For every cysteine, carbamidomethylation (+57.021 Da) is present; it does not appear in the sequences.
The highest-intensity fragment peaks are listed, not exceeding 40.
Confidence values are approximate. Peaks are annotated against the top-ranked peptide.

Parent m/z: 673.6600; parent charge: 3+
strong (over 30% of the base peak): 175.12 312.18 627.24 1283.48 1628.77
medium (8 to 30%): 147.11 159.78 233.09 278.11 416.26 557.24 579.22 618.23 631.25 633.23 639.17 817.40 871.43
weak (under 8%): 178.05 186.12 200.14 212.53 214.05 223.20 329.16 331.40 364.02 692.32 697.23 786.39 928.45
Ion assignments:
175.12 → y1
312.18 → y2
786.39 → y13^2
1628.77 → y14
871.43 → y15^2
928.45 → y16^2
278.11 → b2
Top hit: YNLGGTREPYNIDVDHR
Confidence: probable, 90%
Elemental formula: C87H131N27O29
Calculated monoisotopic mass: 2017.9606 Da
Mass error: -1.2 ppm
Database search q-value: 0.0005

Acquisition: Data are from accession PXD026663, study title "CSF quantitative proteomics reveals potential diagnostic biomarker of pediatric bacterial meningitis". Source organism: Homo sapiens. The sample: material: cerebrospinal fluid. Digestion enzyme: trypsin. Acquired on Q Exactive. Fragments with a clear isotope pattern were recalculated as singly charged ions.